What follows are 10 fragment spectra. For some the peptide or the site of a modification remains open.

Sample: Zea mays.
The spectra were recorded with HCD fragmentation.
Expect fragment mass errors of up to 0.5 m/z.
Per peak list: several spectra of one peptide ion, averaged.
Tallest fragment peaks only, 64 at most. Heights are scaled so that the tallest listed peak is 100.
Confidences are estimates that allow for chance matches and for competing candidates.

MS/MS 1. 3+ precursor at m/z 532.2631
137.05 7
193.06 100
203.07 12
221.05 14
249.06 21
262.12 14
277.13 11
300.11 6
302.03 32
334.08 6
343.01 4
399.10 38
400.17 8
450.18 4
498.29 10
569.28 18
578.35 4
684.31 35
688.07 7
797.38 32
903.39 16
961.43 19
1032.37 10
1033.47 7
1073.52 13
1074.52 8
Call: GYSDVLYLDAVHDK
Certainty: 0.99
Labelled peaks: a(2) = 193.06 | b(2)-H2O = 203.07 | b(2) = 221.05 | y(2) = 262.12 | y(3) or y(7)²⁺ = 399.10 | y(4) = 498.29 | y(5) = 569.28 | y(6) = 684.31 | y(12)²⁺ = 688.07 | y(7) = 797.38 | y(9) = 1073.52 | y(9) isotope = 1074.52

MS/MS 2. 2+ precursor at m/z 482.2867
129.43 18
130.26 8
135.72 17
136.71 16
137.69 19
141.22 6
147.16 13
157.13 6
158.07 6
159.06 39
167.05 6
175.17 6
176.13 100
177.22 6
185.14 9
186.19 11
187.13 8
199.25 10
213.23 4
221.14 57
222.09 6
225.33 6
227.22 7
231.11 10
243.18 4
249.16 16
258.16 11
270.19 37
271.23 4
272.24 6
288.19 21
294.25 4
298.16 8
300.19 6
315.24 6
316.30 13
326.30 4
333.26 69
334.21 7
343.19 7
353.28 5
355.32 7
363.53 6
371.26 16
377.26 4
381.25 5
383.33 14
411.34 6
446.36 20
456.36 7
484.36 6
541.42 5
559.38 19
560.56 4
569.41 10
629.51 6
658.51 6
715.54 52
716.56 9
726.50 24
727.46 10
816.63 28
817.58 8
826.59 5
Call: FTGVLIWK
Certainty: 0.99
Labelled peaks: y(1) = 147.16 | immonium W = 159.06 | a(2) = 221.14 | b(2)-H2O = 231.11 | b(2) = 249.16 | b(3)-H2O = 288.19 | y(2)-H2O = 315.24 | y(2) = 333.26 | a(4) = 377.26 | y(3) = 446.36 | y(4)-H2O = 541.42 | y(4) = 559.38 | y(4) isotope = 560.56 | y(5) = 658.51 | y(6) = 715.54 | y(6) isotope = 716.56 | y(7) = 816.63

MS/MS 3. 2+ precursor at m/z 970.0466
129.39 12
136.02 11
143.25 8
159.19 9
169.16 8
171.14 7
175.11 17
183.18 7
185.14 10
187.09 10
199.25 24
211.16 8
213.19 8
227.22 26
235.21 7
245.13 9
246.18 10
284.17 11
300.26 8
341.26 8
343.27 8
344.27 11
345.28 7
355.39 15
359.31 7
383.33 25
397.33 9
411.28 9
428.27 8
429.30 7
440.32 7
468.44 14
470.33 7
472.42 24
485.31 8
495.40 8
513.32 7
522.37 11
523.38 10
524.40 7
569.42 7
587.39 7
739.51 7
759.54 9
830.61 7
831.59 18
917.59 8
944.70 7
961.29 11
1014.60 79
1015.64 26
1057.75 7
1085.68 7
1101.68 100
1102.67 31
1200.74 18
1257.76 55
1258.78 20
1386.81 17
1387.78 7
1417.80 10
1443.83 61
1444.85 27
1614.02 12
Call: ILVGIGEGVSPSAATDLIAR
Certainty: 0.99
Labelled peaks: y(1) = 175.11 | a(2) = 199.25 | b(2) = 227.22 | y(2) = 246.18 | y(3)-H2O = 341.26 | a(4) = 355.39 | y(3) = 359.31 | b(4) = 383.33 | a(5) = 468.44 | y(4) = 472.42 | y(5)-H2O = 569.42 | y(5) = 587.39 | b(8) = 739.51 | y(7) = 759.54 | y(8) = 830.61 | y(9) = 917.59 | precursor-H2O²⁺ = 961.29 | y(10) = 1014.60 | y(10) isotope = 1015.64 | y(11) = 1101.68 | y(11) isotope = 1102.67 | y(12) = 1200.74 | y(13) = 1257.76 | y(13) isotope = 1258.78 | y(14) = 1386.81 | y(14) isotope = 1387.78 | y(15) = 1443.83 | y(15) isotope = 1444.85 | y(17) = 1614.02

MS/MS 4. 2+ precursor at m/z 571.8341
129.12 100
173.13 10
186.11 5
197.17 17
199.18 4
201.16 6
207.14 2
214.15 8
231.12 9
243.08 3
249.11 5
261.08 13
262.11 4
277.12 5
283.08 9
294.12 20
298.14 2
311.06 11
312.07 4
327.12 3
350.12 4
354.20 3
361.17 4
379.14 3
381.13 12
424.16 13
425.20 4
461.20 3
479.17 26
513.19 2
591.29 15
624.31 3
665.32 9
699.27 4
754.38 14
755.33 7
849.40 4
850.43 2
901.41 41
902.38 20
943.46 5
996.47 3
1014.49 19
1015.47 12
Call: KLFYIPSFK
Certainty: 0.99
Labelled peaks: y(1)-H2O = 129.12 | a(2) = 214.15 | y(2)-NH3 = 277.12 | y(2) = 294.12 | a(3) = 361.17 | y(3) = 381.13 | y(4)-NH3 = 461.20 | y(5) = 591.29 | b(5) = 665.32 | y(6) = 754.38 | y(6) isotope = 755.33 | b(7) = 849.40 | b(7) isotope = 850.43 | y(7) = 901.41 | y(7) isotope = 902.38 | y(8) = 1014.49 | y(8) isotope = 1015.47

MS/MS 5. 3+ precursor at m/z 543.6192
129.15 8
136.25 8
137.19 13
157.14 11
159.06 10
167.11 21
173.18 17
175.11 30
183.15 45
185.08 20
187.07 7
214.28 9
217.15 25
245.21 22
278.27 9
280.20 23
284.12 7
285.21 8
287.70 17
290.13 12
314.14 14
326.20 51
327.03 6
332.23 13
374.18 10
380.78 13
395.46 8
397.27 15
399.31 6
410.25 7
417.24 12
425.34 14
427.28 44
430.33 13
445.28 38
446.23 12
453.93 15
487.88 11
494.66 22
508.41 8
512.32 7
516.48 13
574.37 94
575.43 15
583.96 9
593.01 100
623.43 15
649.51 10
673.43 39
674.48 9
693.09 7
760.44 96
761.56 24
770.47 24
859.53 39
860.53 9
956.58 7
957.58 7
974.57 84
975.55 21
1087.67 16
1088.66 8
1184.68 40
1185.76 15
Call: FPSLPIDVSVFHDR
Certainty: 0.99
Labelled peaks: y(1)-H2O = 157.14 | y(1) = 175.11 | y(3)²⁺ = 214.28 | a(2) = 217.15 | b(2) = 245.21 | y(2) = 290.13 | b(3)-H2O = 314.14 | b(3) = 332.23 | y(6)²⁺ = 380.78 | y(3)-NH3 = 410.25 | y(3) = 427.28 | y(7)²⁺ = 430.33 | b(4) = 445.28 | b(4) isotope = 446.23 | y(8)²⁺ = 487.88 | y(4) = 574.37 | y(4) isotope = 575.43 | y(10)-H2O²⁺ = 583.96 | y(10)²⁺ = 593.01 | y(11)²⁺ = 649.51 | y(5) = 673.43 | y(5) isotope = 674.48 | y(12)²⁺ = 693.09 | y(6) = 760.44 | y(6) isotope = 761.56 | b(7) = 770.47 | y(7) = 859.53 | y(7) isotope = 860.53 | b(9) = 956.58 | y(8) = 974.57 | y(8) isotope = 975.55 | y(9) = 1087.67 | y(9) isotope = 1088.66 | y(10) = 1184.68 | y(10) isotope = 1185.76

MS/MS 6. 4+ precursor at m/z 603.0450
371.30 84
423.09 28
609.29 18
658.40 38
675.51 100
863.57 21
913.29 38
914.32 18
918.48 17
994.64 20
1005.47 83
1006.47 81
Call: GHNIFDDGGFGEVHADPIKVER
Certainty: 0.60
Labelled peaks: y(6)²⁺ = 371.30 | y(12)²⁺ = 675.51 | y(16)²⁺ = 863.57 | b(9) = 913.29 | b(9) isotope = 914.32 | y(18)²⁺ = 994.64

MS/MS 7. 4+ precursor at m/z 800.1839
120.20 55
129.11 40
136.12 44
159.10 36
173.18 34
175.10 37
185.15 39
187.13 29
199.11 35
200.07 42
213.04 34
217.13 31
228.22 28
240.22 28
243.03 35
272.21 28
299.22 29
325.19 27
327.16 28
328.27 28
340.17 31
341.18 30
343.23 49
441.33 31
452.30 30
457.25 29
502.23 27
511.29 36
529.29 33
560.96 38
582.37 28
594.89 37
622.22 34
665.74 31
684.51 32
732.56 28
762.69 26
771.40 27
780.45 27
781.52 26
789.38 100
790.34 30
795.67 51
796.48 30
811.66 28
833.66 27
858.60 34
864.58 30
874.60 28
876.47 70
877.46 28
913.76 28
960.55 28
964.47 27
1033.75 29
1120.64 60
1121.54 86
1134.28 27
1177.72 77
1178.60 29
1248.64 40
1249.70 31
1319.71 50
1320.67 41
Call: GSLGTIAPIAIGFIVGANILAAGPFSGGSMNPAR
Certainty: 0.90
Labelled peaks: immonium F = 120.20 | y(1) = 175.10 | y(2)-H2O = 228.22 | b(3)-H2O = 240.22 | y(3)-H2O = 325.19 | y(3) = 343.23 | y(4) = 457.25 | b(6) = 529.29 | y(11)²⁺ = 560.96 | b(7)-H2O = 582.37 | y(7) = 732.56 | y(8)-H2O = 771.40 | y(8) = 789.38 | y(8) isotope = 790.34 | precursor-H2O⁴⁺ = 795.67 | b(10)-NH3 = 864.58 | b(19)-H2O²⁺ = 874.60 | y(9) = 876.47 | y(9) isotope = 877.46 | b(12)-H2O = 1033.75 | y(11) = 1120.64 | y(12) = 1177.72 | y(12) isotope = 1178.60 | y(13) = 1248.64 | y(13) isotope = 1249.70 | y(14) = 1319.71 | y(14) isotope = 1320.67

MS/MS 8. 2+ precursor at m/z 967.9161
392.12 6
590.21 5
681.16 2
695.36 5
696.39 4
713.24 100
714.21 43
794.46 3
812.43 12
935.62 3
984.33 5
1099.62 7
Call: FEDTDNNDATVPEEPNK
Certainty: 0.90
Labelled peaks: b(3) = 392.12 | b(5)-H2O = 590.21 | y(6)-H2O = 695.36 | y(6) = 713.24 | y(6) isotope = 714.21 | y(7)-H2O = 794.46 | y(7) = 812.43 | y(9) = 984.33 | y(10) = 1099.62

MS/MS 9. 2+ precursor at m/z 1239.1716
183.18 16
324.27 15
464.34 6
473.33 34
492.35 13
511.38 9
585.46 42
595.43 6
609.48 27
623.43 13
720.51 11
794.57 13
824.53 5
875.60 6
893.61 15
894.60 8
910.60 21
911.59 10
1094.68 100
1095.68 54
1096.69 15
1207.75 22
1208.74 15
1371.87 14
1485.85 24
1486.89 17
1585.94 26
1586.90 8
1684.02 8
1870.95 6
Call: GVQPLLDAVVDYLPSPLDLPPMK
Certainty: 0.90
Labelled peaks: y(5) = 585.46 | y(11)-H2O²⁺ = 595.43 | b(8) = 794.57 | b(9)-H2O = 875.60 | b(9) = 893.61 | b(9) isotope = 894.60 | y(8) = 910.60 | y(8) isotope = 911.59 | y(10) = 1094.68 | y(10) isotope = 1095.68 | y(11) = 1207.75 | y(11) isotope = 1208.74 | y(13) = 1485.85 | y(13) isotope = 1486.89 | y(15) = 1684.02

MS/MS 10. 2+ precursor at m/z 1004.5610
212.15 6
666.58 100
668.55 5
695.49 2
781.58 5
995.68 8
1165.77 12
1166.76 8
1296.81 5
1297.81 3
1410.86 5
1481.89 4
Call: IIAGTAANMGIDVDPPILVK
Certainty: 0.90
Labelled peaks: y(6) = 666.58 | b(8)-NH3 = 695.49 | y(7) = 781.58 | y(11) = 1165.77 | y(11) isotope = 1166.76 | y(12) = 1296.81 | y(12) isotope = 1297.81 | y(13) = 1410.86 | y(14) = 1481.89